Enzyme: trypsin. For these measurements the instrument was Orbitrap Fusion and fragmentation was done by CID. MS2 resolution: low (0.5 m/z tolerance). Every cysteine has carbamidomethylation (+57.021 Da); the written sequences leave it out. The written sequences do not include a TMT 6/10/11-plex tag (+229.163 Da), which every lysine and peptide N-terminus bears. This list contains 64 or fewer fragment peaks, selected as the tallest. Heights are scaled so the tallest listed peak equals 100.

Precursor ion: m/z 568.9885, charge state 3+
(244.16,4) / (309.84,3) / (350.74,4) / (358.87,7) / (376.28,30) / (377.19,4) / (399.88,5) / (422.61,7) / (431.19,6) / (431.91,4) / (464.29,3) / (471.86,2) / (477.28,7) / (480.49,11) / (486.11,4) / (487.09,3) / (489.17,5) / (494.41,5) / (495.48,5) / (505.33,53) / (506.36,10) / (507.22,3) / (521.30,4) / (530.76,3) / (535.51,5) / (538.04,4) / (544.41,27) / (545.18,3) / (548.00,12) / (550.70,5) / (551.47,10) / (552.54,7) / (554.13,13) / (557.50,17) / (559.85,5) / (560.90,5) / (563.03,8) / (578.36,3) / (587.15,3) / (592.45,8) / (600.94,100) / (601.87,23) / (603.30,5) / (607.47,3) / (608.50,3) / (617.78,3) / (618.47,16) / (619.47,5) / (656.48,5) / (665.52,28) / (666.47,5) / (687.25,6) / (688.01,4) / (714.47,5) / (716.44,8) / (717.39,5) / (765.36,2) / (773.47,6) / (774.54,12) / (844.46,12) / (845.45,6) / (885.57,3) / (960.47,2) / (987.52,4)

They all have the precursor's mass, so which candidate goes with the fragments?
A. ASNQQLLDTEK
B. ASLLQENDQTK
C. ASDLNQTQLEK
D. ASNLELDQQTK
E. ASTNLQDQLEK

E: ASTNLQDQLEK. How many b and y ions match? 4 for A, 3 for B, 6 for C, 3 for D and 12 for E.

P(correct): 99%
Fragment matches: [(376.28, "y_1"), (505.33, "y_2"), (618.47, "y_3"), (495.48, "y_6++"), (603.30, "b_4"), (716.44, "b_5"), (844.46, "b_6"), (480.49, "b_7++"), (544.41, "b_8++"), (600.94, "b_9++"), (665.52, "b_10++"), (563.03, "parent-H2O+++"), (377.19, "y_1 iso1"), (506.36, "y_2 iso1"), (619.47, "y_3 iso1"), (717.39, "b_5 iso1"), (845.45, "b_6 iso1")]